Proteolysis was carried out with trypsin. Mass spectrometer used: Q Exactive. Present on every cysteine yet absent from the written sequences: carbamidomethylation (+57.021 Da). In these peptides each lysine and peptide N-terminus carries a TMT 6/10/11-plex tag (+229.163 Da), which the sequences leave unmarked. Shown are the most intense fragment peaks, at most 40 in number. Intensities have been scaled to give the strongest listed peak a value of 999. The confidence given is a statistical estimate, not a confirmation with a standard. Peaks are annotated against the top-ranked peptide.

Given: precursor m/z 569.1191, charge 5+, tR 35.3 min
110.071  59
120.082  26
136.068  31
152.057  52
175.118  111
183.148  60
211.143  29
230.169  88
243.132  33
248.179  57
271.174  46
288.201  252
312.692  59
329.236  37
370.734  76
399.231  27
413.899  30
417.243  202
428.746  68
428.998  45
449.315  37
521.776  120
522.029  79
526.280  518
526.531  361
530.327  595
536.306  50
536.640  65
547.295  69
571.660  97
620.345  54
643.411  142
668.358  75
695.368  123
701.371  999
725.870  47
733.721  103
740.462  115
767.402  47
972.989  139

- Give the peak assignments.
  175.118 y1
288.201 y2
417.243 y3
530.327 y4
643.411 y5
740.462 y6
370.734 y6++
329.236 b1
767.402 b4
620.345 b6++
413.899 b6+++
701.371 b12+++
733.721 b13+++
271.174 y2-NH3
399.231 y3-H2O
183.148 PL-CO internal
211.143 PL internal
243.132 LE internal
110.071 immonium H
230.169 cleaved tag

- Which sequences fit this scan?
  VWHDKDKDTSSDPLLELR
How sure: very strong